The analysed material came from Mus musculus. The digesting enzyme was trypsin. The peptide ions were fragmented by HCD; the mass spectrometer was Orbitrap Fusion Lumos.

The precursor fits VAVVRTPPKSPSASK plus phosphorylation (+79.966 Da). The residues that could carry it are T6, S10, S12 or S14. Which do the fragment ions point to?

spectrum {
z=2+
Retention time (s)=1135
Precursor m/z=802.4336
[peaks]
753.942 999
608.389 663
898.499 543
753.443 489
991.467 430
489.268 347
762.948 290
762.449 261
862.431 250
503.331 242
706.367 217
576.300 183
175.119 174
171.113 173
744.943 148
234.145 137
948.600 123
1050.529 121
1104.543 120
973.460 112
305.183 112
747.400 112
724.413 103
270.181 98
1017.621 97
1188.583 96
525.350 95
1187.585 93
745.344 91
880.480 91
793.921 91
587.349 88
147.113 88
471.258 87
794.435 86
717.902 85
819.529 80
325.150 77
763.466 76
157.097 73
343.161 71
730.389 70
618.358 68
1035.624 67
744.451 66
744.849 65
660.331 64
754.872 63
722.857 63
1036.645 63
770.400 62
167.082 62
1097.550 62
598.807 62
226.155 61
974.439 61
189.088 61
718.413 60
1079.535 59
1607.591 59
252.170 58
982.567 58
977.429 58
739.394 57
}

T6 is the site: VAVVRT[Phospho]PPKSPSASK. T6 fits y6 at 576.300, b6 at 706.367 and y9 at 898.499; the alternative, S10, fails to. y5 at 489.268, b6 at 706.367 and y9 at 898.499 can be explained by T6 but not by S12. Evidence: y5 at 489.268, b6 at 706.367 and y9 at 898.499. Fits T6. Does not fit S14.

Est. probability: 0.99
Matched peaks: [(147.113, "y1"), (171.113, "b2"), (234.145, "y2"), (252.170, "b3-18"), (270.181, "b3"), (305.183, "y3"), (343.161, "internal SPSA"), (471.258, "y5-18"), (489.268, "y5"), (525.350, "b5"), (576.300, "y6"), (608.389, "b6-98"), (706.367, "b6"), (753.443, "parent-98(2+)"), (793.921, "parent-17(2+)"), (880.480, "y9-18"), (898.499, "y9"), (1017.621, "b10-98")]